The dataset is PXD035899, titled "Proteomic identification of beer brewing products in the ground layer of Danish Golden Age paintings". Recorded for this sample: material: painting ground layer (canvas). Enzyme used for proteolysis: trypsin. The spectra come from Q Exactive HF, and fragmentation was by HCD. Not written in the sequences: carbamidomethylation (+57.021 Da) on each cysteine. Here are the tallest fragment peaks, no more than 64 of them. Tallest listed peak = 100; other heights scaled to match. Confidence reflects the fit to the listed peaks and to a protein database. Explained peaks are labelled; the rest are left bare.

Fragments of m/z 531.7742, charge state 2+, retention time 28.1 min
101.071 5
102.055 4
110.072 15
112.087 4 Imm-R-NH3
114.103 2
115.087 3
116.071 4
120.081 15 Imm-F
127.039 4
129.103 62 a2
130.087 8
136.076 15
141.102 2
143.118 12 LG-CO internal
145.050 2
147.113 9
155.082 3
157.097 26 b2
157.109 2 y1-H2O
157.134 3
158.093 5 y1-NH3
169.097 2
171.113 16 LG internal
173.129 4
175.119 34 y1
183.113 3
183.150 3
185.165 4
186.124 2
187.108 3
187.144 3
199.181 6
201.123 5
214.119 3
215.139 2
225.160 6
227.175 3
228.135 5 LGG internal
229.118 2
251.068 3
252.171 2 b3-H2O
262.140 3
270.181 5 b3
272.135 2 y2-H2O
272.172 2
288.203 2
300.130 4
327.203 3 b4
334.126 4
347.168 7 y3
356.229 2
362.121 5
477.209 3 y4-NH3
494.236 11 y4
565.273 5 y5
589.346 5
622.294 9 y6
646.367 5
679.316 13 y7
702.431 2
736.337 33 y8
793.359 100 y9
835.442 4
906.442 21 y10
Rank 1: GVLGGGGAFGDR (confident, 99%)
Intensity explained: 70%
Cleavages seen: 9 of 11
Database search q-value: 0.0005
Neutral mass: 1061.534 Da
Residues whose order the peaks leave open: G1-V2, G10-D11